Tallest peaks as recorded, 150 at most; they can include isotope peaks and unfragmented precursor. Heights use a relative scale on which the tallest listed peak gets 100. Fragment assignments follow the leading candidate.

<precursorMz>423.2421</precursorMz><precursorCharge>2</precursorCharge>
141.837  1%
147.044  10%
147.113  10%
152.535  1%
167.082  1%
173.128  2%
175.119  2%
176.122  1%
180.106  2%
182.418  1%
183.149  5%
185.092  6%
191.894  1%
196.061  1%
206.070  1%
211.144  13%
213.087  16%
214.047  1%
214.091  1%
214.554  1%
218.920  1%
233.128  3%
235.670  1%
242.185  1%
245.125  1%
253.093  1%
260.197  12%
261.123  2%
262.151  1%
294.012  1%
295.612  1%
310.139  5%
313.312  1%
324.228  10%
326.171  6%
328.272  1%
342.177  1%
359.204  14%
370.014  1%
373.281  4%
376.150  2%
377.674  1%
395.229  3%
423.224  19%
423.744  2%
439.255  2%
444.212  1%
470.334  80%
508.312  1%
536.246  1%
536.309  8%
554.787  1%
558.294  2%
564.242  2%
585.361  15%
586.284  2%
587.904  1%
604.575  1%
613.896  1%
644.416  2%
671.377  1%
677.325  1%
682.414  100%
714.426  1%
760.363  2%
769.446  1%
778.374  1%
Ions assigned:
147.11: y(1)
183.15: int. PL-CO
185.09: int. PD-CO
211.14: int. PL
213.09: int. PD
214.09: int. PD+i
233.13: a(2)
235.67: y(4)²⁺
242.19: y(2)-H2O
260.20: y(2)
261.12: b(2)
310.14: int. PDP
324.23: int. PLI
326.17: int. DPL
373.28: y(3)
376.15: b(3)
423.22: int. PDPL
439.26: int. DPLI
470.33: y(4)
536.31: int. PDPLI
558.29: a(5)
585.36: y(5)
586.28: b(5)
682.41: y(6)
First choice: YPDPLIK
Match confidence: 0.99
Calculated mass: 844.4695 Da
Matched intensity: 84%

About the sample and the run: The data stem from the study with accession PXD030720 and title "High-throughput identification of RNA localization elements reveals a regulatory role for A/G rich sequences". The specimen is from Mus musculus. Experimental condition: material: RNA pull-down eluate from differentiated neuronal cell lysate; extract: desthiobiotinylated RNA affinity purification. The proteins had been digested by trypsin. Instrument for these spectra: Q Exactive HF. Processing: isotope clusters collapsed and converted to charge 1; other peaks left as measured.